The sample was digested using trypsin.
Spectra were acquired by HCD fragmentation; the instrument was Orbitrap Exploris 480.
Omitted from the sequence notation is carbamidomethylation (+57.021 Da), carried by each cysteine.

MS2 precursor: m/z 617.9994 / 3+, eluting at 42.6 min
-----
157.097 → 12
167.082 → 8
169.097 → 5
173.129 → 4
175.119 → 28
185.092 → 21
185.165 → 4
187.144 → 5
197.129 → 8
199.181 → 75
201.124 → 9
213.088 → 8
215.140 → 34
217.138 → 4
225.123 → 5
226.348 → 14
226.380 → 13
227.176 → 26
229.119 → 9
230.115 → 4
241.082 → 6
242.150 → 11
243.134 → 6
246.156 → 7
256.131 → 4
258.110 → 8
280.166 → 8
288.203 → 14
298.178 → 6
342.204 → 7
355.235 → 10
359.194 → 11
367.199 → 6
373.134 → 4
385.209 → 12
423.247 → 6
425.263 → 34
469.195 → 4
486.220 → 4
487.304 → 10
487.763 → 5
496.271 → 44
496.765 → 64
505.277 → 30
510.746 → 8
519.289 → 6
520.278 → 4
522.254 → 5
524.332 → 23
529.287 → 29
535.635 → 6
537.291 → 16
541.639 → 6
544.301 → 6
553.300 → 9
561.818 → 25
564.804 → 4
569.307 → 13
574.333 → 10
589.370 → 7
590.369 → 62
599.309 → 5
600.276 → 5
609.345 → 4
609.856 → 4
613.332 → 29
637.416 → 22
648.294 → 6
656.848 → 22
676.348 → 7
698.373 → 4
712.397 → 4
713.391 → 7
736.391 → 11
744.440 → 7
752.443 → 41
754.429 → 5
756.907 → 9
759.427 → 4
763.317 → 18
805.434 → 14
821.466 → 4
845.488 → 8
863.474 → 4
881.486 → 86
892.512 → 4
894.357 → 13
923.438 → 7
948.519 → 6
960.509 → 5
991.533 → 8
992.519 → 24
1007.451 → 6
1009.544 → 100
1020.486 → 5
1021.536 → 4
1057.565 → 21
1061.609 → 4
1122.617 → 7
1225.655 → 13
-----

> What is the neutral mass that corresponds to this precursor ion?
1850.976 Da = 3 × (m/z − 1.00728).

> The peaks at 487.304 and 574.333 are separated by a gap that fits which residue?
For a gap of 87.029, the match is serine (S), with residue mass 87.032.

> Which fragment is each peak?
175.119: y1 +R | 487.304: y4 +PSK | 574.333: y5 +S | 744.440: y7 +GL | 845.488: y8 +T | 423.247: y8++ | 960.509: y9 +D | 1057.565: y10 +P | 529.287: y10++ | 564.804: y11++ +A | 1225.655: y12 +P | 613.332: y12++ | 656.848: y13++ +S | 713.391: y14++ +L | 756.907: y15++ +S | 805.434: y16++ +P | 537.291: y16+++ | 243.134: b2 +EL | 520.278: y10-H2O++ | 225.123: b2-H2O | 215.140: a2

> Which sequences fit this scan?
ELPSLSPAPDTGLSPSKR
Estimated confidence: 0.99
Probably co-isolated: LLQEDLVHIR/2 at m/z 618.36, with 227.176: b2 | 288.203: y2 | 355.235: b3 | 425.263: y3 | 524.332: y4 | 599.309: b5 | 637.416: y5 | 752.443: y6 | 881.486: y7 | 948.519: b8 | 1009.544: y8 | 1061.609: b9